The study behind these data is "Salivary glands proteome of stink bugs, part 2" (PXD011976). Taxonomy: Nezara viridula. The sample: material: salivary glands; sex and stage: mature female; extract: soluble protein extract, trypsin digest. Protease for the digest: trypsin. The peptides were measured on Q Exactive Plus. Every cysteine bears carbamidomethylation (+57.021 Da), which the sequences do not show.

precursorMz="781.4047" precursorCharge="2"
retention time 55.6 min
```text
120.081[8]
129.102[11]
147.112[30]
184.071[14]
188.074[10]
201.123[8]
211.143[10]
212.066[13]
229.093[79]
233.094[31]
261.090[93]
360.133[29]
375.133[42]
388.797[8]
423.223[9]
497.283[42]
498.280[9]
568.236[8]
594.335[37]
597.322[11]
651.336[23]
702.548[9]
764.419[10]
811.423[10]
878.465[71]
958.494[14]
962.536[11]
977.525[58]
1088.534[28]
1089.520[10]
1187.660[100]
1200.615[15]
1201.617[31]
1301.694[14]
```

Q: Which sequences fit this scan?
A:
- MENPLVNLDIFEK - 0.90

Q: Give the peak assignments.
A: 147.11 (y_1+); 423.22 (y_3+); 651.34 (y_5+); 764.42 (y_6+); 878.47 (y_7+); 977.53 (y_8+); 1187.66 (y_10+); 594.34 (y_10++); 1301.69 (y_11+); 261.09 (b_2+); 375.13 (b_3+); 129.10 (y_1-H2O+); 568.24 (b_5-NH3+); 233.09 (a_2+); 211.14 (internal PL); 120.08 (imm(F))

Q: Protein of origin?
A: RNA helicase (NEZAVI_LOCUS2554, A0A9P0E3B6), residues 533 to 545.